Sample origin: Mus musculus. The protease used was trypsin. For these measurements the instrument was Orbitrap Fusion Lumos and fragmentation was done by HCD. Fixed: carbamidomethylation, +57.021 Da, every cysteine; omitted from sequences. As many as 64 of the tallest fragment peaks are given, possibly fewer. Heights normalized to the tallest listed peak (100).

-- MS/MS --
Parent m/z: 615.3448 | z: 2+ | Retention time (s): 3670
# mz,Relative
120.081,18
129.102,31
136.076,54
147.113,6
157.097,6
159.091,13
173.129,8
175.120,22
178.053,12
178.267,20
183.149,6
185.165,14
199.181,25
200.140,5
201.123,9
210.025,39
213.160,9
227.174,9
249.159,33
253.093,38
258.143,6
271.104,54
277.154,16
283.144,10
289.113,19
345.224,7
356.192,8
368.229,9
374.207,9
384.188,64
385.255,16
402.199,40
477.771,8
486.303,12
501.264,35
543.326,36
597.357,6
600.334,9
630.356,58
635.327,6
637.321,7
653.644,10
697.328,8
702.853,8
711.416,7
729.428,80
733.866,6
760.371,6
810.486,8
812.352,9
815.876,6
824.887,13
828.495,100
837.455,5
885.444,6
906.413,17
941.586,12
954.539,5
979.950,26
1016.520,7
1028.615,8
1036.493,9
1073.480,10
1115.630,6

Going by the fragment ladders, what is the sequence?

Precursor at m/z 615.3448 and 2+, hence neutral mass 1228.675 Da.

y ions, from the C-terminus, starting at water plus a proton (19.018):
y1 175.120: +156.102 = R
y3 385.255: +210.135 = a gap consistent with L/I + P
y4 486.303: +101.048 = T
y5 543.326: +57.023 = G
y6 630.356: +87.030 = S
y7 729.428: +99.072 = V
y8 828.495: +99.067 = V
y9 941.586: +113.091 = L/I
y10 1028.615: +87.029 = S
y11 1115.630: +87.015 = S
Whole peptide (MH+) minus the last y ion: 114.05 = a gap consistent with N, or G + G

Take a proton (1.007) as the start and read the b series from the N-terminus:
b? 289.113: +288.106 = a gap consistent with C(+57.02) + K, or C(+57.02) + Q
b? 402.199: +113.086 = L/I
b? 501.264: +99.065 = V
b? 600.334: +99.070 = V

Combined: [114.05 Da]SSLVVSGT[210.135 Da]R. These steps give only the mass of each gap. Any L could be I.

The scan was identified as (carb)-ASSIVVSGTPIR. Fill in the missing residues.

114.05 Da is (carb)-A, whose residues add up to 114.043.
210.135 Da is PI, whose residues add up to 210.137.
Calculated mass 1228.678 Da; observed 1228.675 Da.

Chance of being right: 90%
Assignments: 828.50: y8, 729.43: y7, 384.19: b4-H2O, 630.36: y6, 271.10: b3-H2O, 402.20: b4, 543.33: y5, 501.26: b5, 175.12: y1, 289.11: b3, 385.26: y3, 185.17: internal IV-CO, 486.30: y4, 941.59: y9, 213.16: internal IV, 368.23: y3-NH3, 201.12: internal SI, 600.33: b6, 173.13: internal SI-CO, 810.49: y8-H2O, 1028.62: y10, 711.42: y7-H2O, 1115.63: y11